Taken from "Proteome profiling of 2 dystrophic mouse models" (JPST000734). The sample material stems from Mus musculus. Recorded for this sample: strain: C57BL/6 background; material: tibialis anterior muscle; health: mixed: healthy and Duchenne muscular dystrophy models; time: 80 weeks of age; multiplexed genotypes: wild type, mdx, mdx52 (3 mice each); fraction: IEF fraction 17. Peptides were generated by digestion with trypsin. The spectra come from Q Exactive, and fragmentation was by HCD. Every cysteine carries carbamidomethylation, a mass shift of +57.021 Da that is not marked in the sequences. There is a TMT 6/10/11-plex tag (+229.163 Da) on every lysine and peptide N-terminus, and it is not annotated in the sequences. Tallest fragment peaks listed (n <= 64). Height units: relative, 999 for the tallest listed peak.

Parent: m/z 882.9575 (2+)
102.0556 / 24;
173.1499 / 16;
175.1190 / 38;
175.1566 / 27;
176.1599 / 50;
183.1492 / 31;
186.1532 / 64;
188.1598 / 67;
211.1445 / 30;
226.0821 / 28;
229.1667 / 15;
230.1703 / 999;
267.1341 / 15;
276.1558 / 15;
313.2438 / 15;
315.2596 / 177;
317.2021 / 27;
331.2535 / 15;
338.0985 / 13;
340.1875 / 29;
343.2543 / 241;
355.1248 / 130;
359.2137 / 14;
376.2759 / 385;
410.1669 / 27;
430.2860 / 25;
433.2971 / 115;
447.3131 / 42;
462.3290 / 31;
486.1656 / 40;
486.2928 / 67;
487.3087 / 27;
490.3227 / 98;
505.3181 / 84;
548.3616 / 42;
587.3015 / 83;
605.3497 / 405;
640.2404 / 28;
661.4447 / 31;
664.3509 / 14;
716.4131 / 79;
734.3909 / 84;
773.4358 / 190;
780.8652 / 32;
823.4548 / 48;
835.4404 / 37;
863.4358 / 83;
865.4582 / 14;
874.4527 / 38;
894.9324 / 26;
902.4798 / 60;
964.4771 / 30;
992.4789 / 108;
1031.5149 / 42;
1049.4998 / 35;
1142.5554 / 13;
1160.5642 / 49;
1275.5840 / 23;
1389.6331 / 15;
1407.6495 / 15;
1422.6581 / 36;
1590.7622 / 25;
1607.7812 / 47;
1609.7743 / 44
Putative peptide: LFDEEEGPNEK (99%)
Chemical formula: C72[13C]8H123N15[15N]2O27 | Calculated mass: 1763.8983 Da | Mass error: +1.2 ppm | Intensity explained: 70% | Bond coverage: 9 of 10 | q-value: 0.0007 | From protein: 17S U2 SnRNP complex component HTATSF1 (Htatsf1, Q8BGC0) | Species: Mus musculus | Observed mass: 1763.900 Da | Order not fixed by the main ion series: P8-N9
Fragment matches:
y1: 376.2759
y2: 505.3181
y4: 716.4131
y5: 773.4358
y6: 902.4798
y7: 1031.5149
y8: 1160.5642
y9: 1275.5840
y10: 1422.6581
b1: 343.2543
b2: 490.3227
b3: 605.3497
b4: 734.3909
b5: 863.4358
b6: 992.4789
b7: 1049.4998
b10: 1389.6331
y2-H2O: 487.3087
y8-H2O: 1142.5554
a1: 315.2596
a2: 462.3290
a5: 835.4404
a6: 964.4771
imm(E): 102.0556
tag ion: 230.1703